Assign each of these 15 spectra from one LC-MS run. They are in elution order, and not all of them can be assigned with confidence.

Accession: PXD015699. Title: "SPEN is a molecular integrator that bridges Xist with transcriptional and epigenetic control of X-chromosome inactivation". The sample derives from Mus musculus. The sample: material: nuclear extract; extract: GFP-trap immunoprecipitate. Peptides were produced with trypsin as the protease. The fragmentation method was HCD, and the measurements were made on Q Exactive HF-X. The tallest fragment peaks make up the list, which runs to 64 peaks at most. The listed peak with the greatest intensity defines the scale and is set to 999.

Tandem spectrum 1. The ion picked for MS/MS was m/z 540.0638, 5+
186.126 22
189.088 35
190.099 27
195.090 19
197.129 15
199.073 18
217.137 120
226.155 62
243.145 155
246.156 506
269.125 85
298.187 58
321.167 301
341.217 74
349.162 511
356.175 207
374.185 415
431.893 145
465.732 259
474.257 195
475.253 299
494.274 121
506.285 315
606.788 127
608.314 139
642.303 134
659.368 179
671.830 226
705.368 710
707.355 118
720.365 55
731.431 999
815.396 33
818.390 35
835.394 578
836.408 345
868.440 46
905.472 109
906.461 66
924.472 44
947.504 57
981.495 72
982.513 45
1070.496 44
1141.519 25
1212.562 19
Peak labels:
* 868.440 = y9
* 1070.496 = y11 +SD
* 1141.519 = y12 +A
* 1212.562 = y13 +A
* 606.788 = y13^2
* 642.303 = y14^2 +A
* 835.394 = y18^2
* 465.732 = b8^2
* 671.830 = b12^2
* 707.355 = b13^2 +A
Possible sequences:
1) RMRPSSNTPVSEAAAASDSKGTSSSSK, highly likely
Mods: none | Error: -0.2 ppm

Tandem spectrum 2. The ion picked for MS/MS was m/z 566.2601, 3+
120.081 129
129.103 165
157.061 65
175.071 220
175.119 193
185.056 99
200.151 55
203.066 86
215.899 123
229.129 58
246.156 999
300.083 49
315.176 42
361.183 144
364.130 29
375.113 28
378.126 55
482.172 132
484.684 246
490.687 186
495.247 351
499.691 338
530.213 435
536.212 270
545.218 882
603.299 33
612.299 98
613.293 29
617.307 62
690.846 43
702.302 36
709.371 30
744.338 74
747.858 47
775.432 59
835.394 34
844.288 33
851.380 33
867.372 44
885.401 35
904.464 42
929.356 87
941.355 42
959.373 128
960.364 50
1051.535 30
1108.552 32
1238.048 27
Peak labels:
* 775.432 = y7
* 904.464 = y8 +E
* 1051.535 = y9 +F
* 1108.552 = y10 +G
* 612.299 = y11^2 +D
* 747.858 = y14^2 +DGV
* 203.066 = b2 +DS
* 375.113 = b4 +DG
* 129.103 = y1-18
* 603.299 = y11-18^2
* 185.056 = b2-18
* 300.083 = b3-18
* 175.071 = a2
* 120.081 = F immonium
Possible sequences:
1) DSDGVDGFEAEGKKDK, highly likely
Mods: none | Error: -0.2 ppm | Taxon: Mus musculus

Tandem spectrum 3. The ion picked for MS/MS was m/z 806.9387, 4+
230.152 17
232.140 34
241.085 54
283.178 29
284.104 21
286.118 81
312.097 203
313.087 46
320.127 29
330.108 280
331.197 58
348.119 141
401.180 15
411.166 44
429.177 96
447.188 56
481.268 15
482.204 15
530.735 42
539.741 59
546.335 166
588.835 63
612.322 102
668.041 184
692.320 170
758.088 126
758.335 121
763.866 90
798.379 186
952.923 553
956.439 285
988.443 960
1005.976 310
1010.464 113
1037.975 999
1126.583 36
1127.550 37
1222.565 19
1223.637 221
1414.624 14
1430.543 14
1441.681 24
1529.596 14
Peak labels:
* 331.197 = y3 +PSK
* 1126.583 = y11
* 1223.637 = y12 +P
* 612.322 = y12^2
* 588.835 = b10^2
* 481.268 = b13^3 +AGH
* 668.041 = b18^3
Possible sequences:
1) VARPERPRVDAGHAFLTKPPAREPASSPSK, about even

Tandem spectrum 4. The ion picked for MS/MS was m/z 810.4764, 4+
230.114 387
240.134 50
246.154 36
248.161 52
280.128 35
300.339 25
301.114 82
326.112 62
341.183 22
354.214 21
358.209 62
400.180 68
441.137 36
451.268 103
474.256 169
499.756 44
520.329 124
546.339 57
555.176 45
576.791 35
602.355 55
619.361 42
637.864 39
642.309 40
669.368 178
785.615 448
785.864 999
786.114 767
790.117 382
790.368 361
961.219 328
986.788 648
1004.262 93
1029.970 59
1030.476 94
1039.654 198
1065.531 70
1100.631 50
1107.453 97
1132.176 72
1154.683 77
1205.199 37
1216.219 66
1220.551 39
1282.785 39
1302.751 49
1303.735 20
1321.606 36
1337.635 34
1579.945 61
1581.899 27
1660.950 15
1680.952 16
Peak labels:
* 248.161 = y2 +TK
* 474.256 = y4 +PE
* 602.355 = y5 +K
* 1039.654 = y9
* 520.329 = y9^2
* 1154.683 = y10 +D
* 1282.785 = y11 +K
* 1579.945 = y14 +PTV
* 1132.176 = y21^2
* 1216.219 = y23^2 +PA
* 961.219 = y27^3
* 230.114 = b2 +TQ
* 358.209 = b3 +K
* 1100.631 = b21^2
* 341.183 = b3-17
* 354.214 = int. QKP
* 451.268 = int. QKPP
* 619.361 = int. PPQKPA
Possible sequences:
1) TQKPPQKPAPTVVSVTPTVKDPLVKKPETK, highly likely
Mods: none | Error: +2.0 ppm | Taxon: Mus musculus

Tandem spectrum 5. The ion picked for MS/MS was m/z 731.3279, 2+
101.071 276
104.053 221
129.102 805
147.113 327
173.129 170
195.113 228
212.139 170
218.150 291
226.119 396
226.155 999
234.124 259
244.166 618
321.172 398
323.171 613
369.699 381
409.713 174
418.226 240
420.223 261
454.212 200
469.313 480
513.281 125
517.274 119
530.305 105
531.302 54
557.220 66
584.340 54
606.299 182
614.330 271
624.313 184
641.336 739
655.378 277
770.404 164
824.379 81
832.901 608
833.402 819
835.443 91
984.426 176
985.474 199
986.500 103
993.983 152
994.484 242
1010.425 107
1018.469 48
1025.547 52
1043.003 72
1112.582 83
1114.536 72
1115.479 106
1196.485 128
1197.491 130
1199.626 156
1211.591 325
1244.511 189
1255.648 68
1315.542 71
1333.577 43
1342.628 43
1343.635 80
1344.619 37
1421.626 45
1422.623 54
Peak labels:
* 147.113 = y1 +K
* 218.150 = y2 +A
* 984.426 = b7
* 1244.511 = b9 +ME
* 1315.542 = b10 +A
* 129.102 = y1-18
* 101.071 = Q immonium
* 104.053 = M immonium
Possible sequences:
1) RYFMQEEMEAK, highly likely
Mods: none | Error: -1.1 ppm | Taxon: Mus musculus
Probably co-isolated: KQQQQPPPPPQPPQMPEGSADGEPKPK/4 at m/z 730.37, with y2 244.166, y4 469.313, b4 513.281, b5 641.336, y6 655.378, y7 770.404, b7 835.443, y11 1114.536, y12 1211.591, y13 1342.628

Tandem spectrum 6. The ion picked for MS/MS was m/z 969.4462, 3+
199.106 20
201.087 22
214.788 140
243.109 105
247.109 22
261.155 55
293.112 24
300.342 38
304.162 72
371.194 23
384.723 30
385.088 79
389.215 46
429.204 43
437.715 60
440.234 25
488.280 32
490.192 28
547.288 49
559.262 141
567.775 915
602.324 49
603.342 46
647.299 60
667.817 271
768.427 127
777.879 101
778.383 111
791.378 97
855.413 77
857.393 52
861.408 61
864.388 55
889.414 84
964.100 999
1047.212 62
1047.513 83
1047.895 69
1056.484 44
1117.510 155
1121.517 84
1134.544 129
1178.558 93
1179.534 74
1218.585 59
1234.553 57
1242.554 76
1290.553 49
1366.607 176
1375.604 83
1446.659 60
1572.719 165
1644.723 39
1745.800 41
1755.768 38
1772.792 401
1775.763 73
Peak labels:
* 304.162 = y2 +ER
* 437.715 = y6^2
* 1134.544 = y8 +PY
* 567.775 = y8^2
* 667.817 = y10^2 +AE
* 864.388 = y13^2 +YTE
* 243.109 = b3 +GGQ
* 1572.719 = b13
* 1772.792 = b15 +AE
* 1366.607 = b22^2
* 857.393 = y6-17
* 429.204 = y6-17^2
* 1117.510 = y8-17
* 559.262 = y8-17^2
* 1446.659 = y11-17
* 1242.554 = y19-17^2
* 1755.768 = b15-17
* 201.087 = int. EA
* 293.112 = int. YE
Possible sequences:
1) GGQYENFRVQYTEAEPYHNYRER, highly likely
Mods: none | Error: -0.0 ppm | Taxon: Mus musculus

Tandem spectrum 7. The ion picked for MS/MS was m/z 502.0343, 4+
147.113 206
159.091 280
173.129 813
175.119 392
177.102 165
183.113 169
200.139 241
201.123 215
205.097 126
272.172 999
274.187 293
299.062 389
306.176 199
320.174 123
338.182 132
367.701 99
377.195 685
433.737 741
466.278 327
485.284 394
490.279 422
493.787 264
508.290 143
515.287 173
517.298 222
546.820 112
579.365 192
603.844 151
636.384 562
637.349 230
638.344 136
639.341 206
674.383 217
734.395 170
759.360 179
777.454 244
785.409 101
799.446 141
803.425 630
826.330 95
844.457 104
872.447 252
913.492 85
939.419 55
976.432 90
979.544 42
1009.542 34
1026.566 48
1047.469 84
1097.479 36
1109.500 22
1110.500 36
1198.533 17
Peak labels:
* 147.113 = y1 +K
* 466.278 = y3 +YR
* 579.365 = y4 +L
* 636.384 = y5 +G
* 799.446 = y6 +Y
* 913.492 = y7 +N
* 1026.566 = y8 +L
* 201.123 = b3^2 +IRM
* 639.341 = b5 +TH
* 320.174 = b5^2
* 377.195 = b6^2 +N
* 433.737 = b7^2 +L
* 979.544 = b8 +L
* 490.279 = b8^2
* 546.820 = b9^2 +L
* 603.844 = b10^2 +N
* 1009.542 = y8-17
Possible sequences:
1) IRMTHNLLLNYGLYRK, almost certain
Mods: none | Error: -0.5 ppm

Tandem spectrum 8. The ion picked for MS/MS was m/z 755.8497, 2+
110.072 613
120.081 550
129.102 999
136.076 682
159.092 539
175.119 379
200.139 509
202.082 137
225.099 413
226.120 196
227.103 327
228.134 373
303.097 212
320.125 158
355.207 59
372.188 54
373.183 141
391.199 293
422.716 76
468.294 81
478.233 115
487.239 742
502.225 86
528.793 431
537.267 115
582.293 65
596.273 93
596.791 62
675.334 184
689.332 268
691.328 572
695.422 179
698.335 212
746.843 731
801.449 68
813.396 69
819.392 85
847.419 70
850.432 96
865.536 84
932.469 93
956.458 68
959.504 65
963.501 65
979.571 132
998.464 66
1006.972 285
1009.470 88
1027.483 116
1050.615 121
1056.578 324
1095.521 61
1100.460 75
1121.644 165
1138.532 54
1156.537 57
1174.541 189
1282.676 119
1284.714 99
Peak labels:
* 320.125 = y2 +WD
* 1009.470 = y8
* 691.328 = y11^2 +SRE
* 373.183 = b3 +ESR
* 502.225 = b4 +E
* 487.239 = b8^2
* 689.332 = b11^2 +AFW
* 478.233 = b8-18^2
* 1027.483 = b9-17
* 1174.541 = b10-17
* 746.843 = prec-18^2
* 120.081 = F immonium
* 159.092 = W immonium
Possible sequences:
1) ESRESRLDAFWD, almost certain
Mods: none | Error: +0.0 ppm | Taxon: Mus musculus

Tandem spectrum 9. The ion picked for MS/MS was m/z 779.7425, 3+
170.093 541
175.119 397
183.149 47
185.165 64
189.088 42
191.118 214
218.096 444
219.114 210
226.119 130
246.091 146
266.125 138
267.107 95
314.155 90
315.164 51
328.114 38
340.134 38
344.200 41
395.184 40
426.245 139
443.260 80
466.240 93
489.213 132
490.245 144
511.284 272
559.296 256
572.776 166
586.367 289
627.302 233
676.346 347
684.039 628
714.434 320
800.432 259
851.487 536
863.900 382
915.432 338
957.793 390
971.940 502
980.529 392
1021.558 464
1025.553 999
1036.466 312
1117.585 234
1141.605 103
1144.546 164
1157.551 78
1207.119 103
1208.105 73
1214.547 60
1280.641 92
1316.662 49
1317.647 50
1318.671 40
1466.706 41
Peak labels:
* 175.119 = y1 +R
* 490.245 = y4 +SMP
* 627.302 = y5 +H
* 314.155 = y5^2
* 1021.558 = y9
* 511.284 = y9^2
* 1025.553 = y19^2
* 684.039 = y19^3
* 1316.662 = b13
Possible sequences:
1) SAEPGPQAPRPLDPLALHSMPR, highly likely
Mods: none | Error: -0.1 ppm | Taxon: Mus musculus

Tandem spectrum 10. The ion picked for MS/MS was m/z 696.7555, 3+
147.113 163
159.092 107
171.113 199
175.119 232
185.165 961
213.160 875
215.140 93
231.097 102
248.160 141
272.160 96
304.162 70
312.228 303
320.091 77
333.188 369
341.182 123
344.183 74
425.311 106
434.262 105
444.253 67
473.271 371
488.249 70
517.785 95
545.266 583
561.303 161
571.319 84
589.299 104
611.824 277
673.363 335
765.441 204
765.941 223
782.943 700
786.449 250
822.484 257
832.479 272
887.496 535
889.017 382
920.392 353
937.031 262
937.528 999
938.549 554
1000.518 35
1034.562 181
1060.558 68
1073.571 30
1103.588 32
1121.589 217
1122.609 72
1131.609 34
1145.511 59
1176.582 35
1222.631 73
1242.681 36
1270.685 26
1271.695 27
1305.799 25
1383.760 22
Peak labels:
* 147.113 = y1 +K
* 248.160 = y2 +T
* 434.262 = y4 +SV
* 571.319 = y5 +H
* 782.943 = y14^2
* 832.479 = y15^2 +V
* 889.017 = y16^2 +L
* 938.549 = y17^2 +V
* 213.160 = b2 +VL
* 312.228 = b3 +V
* 425.311 = b4 +L
* 185.165 = a2
Possible sequences:
1) VLVLVPTRELGIQVHSVTK, highly likely
Mods: none | Error: -1.0 ppm | Taxon: Mus musculus

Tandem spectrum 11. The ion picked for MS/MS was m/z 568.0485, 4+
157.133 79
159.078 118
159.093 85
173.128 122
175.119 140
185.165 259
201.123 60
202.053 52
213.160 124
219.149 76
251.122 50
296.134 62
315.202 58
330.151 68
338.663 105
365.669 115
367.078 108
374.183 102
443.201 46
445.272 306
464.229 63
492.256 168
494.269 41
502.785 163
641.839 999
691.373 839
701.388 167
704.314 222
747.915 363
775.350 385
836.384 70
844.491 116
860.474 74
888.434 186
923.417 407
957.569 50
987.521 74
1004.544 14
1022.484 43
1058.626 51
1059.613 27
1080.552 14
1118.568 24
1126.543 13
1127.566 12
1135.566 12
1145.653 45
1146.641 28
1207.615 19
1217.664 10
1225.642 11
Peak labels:
* 175.119 = y1 +R
* 492.256 = y4 +PGY
* 445.272 = y7^2 +LKR
* 502.785 = y8^2 +D
* 641.839 = y10^2 +FM
* 691.373 = y11^2 +V
* 747.915 = y12^2 +I
* 159.078 = b2 +GT
* 296.134 = b3 +H
* 443.201 = b4 +F
* 704.314 = b6 +NF
* 775.350 = b7 +A
* 888.434 = b8 +I
* 494.269 = y8-17^2
* 1118.568 = y9-17
* 185.165 = int. IV-28
* 213.160 = int. IV
Possible sequences:
1) GTHFNFAIVFMDLKRPGYR, almost certain
Mods: none | Error: +1.0 ppm

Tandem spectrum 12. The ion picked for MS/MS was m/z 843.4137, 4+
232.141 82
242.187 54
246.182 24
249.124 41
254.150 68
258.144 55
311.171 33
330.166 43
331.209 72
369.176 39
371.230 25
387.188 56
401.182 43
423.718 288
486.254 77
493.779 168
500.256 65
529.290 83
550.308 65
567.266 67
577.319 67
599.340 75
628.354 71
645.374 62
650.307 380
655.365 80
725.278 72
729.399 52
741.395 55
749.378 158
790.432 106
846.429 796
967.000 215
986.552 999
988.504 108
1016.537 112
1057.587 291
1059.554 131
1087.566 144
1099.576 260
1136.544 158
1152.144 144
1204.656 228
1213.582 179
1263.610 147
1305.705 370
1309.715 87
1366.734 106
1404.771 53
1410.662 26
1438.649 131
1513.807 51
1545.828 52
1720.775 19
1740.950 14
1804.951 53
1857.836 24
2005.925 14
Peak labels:
* 650.307 = y5
* 749.378 = y6 +V
* 846.429 = y7 +P
* 423.718 = y7^2
* 1099.576 = y10 +PGV
* 1309.715 = y12 +PI
* 655.365 = y12^2
* 1366.734 = y13 +G
* 1513.807 = y14 +F
* 967.000 = y18^2
* 1016.537 = y19^2 +V
* 1438.649 = b14
* 1720.775 = b17 +PAN
* 1857.836 = b18 +H
* 1136.544 = b22^2
* 1213.582 = b24^2 +PG
* 1410.662 = a14
* 254.150 = int. PGV
* 258.144 = int. VGT
* 567.266 = int. PANHF
Possible sequences:
1) GM[+15.9949]ACVGRTTECTIVPANHFGPIPGVPVGTMWR, highly likely
Mods: oxidation on M2 | Error: +0.4 ppm | Taxon: Mus musculus

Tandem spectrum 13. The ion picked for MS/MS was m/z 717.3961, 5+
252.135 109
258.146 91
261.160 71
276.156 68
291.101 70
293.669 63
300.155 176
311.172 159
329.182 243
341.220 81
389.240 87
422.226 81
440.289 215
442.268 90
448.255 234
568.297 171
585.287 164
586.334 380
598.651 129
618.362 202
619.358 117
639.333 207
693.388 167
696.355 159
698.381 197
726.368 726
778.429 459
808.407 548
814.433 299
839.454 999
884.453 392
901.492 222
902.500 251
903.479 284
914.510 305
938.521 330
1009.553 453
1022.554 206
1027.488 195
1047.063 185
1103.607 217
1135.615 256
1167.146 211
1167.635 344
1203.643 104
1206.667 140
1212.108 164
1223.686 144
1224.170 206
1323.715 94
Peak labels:
* 276.156 = y2 +EK
* 389.240 = y3 +L
* 639.333 = y5 +SY
* 726.368 = y6 +S
* 839.454 = y7 +L
* 938.521 = y8 +V
* 1009.553 = y9 +A
* 1167.146 = b20^2
* 778.429 = b20^3
* 1223.686 = b21^2 +L
* 258.146 = y2-18
* 311.172 = y5-18^2
Possible sequences:
1) LQLGLHLQGKEPSYLERLEQLQAVLSSYLEK, highly likely
Mods: none | Error: -0.5 ppm | Taxon: Mus musculus

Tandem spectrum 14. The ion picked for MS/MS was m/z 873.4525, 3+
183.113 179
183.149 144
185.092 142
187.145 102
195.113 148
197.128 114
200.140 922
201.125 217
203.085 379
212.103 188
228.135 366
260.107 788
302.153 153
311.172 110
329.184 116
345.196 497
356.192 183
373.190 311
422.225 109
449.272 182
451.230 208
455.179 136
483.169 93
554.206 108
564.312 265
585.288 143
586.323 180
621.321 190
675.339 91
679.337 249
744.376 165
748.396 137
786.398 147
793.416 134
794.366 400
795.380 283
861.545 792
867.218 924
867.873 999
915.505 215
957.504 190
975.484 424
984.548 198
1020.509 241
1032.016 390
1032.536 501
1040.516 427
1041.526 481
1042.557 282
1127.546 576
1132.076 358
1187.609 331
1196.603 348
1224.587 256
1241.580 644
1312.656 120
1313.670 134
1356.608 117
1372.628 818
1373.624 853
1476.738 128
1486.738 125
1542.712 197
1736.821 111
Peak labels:
* 449.272 = y4
* 621.321 = y6 +GD
* 1312.656 = y12
* 975.484 = y17^2
* 1032.016 = y18^2 +I
* 1132.076 = y20^2 +SL
* 228.135 = b2 +NL
* 356.192 = b3 +Q
* 302.153 = y6-18^2
* 794.366 = y14-17^2
* 1187.609 = y21-17^2
* 200.140 = a2
* 311.172 = int. LQS-18
* 329.184 = int. LQS
* 1313.670 = y12 M+1
Possible sequences:
1) NLQSLITLMEYYSKEALGDSKSK, highly likely
Mods: none | Error: +1.8 ppm | Taxon: Mus musculus

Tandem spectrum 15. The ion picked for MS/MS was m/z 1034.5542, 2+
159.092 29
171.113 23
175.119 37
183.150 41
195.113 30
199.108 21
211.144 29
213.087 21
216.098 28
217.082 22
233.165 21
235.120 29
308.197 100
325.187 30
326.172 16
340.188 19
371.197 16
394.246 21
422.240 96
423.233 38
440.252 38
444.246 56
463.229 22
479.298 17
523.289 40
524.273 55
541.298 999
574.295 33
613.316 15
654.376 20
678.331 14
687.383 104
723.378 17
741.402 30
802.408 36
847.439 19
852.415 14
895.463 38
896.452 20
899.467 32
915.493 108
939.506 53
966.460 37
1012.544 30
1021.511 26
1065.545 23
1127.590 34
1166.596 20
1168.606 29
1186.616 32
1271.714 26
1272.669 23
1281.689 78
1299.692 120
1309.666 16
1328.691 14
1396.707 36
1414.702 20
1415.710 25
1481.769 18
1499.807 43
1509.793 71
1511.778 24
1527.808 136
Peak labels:
* 444.246 = y4
* 541.298 = y5 +P
* 654.376 = y6 +L
* 741.402 = y7 +S
* 326.172 = b3 +LDP
* 463.229 = b4 +H
* 802.408 = b7 +PEL
* 915.493 = b8 +L
* 1012.544 = b9 +P
* 1414.702 = b13
* 1527.808 = b14 +L
* 216.098 = y2-18
* 217.082 = y2-17
* 523.289 = y5-18
* 524.273 = y5-17
* 1309.666 = b12-18
* 1396.707 = b13-18
* 1509.793 = b14-18
* 1499.807 = a14
* 183.150 = int. LP-28
* 195.113 = int. PP
* 211.144 = int. LP
* 213.087 = int. DP
* 235.120 = int. PH
* 308.197 = int. LPP
* 325.187 = int. PIN
* 340.188 = int. PEL
* 422.240 = int. PPIN
* 574.295 = int. PHPEL
* 613.316 = int. PDLSSL
* 687.383 = int. PHPELL
* 1415.710 = b13 M+1
Possible sequences:
1) LDPHPELLPDLSSLPPINT, almost certain
Mods: none | Error: +2.4 ppm | Taxon: Mus musculus